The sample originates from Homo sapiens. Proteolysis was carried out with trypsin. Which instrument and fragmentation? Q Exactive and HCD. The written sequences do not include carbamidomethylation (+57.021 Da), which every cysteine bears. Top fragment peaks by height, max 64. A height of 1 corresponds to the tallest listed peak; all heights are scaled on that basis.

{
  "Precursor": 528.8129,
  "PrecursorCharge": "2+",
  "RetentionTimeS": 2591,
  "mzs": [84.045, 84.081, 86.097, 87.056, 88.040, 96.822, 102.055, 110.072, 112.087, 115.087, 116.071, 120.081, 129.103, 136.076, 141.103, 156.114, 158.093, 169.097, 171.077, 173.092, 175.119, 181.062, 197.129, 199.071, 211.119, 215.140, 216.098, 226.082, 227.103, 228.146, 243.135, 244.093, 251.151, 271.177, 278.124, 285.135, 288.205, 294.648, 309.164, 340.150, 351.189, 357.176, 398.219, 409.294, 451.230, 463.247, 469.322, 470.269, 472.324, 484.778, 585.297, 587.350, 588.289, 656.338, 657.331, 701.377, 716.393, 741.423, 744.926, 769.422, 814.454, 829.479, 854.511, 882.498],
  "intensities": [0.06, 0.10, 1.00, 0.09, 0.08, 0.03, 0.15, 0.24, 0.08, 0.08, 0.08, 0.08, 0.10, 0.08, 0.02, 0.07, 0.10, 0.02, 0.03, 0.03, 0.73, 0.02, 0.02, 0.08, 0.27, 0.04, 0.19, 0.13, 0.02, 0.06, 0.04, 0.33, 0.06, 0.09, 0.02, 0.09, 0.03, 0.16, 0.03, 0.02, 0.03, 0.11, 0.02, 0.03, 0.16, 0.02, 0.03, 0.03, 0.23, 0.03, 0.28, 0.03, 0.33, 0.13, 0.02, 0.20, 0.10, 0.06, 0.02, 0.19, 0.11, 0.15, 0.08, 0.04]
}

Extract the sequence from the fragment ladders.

The precursor is at m/z 528.8129, its charge is 2+, and its neutral mass is 1055.611 Da.

From the C-terminus, the y series, with water plus one proton (19.018) as its origin:
y1 175.119: +156.101 = R
y2 288.205: +113.086 = L/I
y4 472.324: +184.119 = a gap that fits A + L/I (order open)
y5 587.350: +115.026 = D
y6 716.393: +129.043 = E
y7 829.479: +113.086 = L/I
The last y ion falls 227.14 short of MH+, which corresponds to a gap that fits A + R, or L/I + N, or Q + V (order open)

From a start of one proton (1.007), the b ions read from the N-terminal end:
b2 228.146: +227.139 = a gap that fits A + R, or L/I + N, or Q + V (order open)
b4 470.269: +242.123 = a gap that fits E + L/I, or K + N (order open)
b5 585.297: +115.028 = D
b6 656.338: +71.041 = A
b7 769.422: +113.084 = L/I
b8 882.498: +113.076 = L/I
Between the last b ion and the whole peptide (MH+ - H2O): 156.11 = R

Sequence with mass gaps: <gap 227.139>LEDALLR. Each L may be isoleucine.

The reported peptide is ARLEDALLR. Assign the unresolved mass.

- AR: calculated 227.138, observed 227.139
Calculated mass 1055.609 Da; observed 1055.611 Da.

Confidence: very strong, 99%
Annotated peaks:
86.097	imm L/I
175.119	y1
585.297	b5
211.119	b2-NH3
472.324	y4
769.422	b7
829.479	y7
102.055	imm E
656.338	b6
158.093	y1-NH3
716.393	y6
271.177	y2-NH3
112.087	imm R-NH3
854.511	a8
88.040	imm D
228.146	b2
84.045	imm E-H2O
741.423	a7
215.140	internal-LE-CO
243.135	internal-LE
882.498	b8
587.350	y5
484.778	y8-NH3 2+
288.205	y2
470.269	b4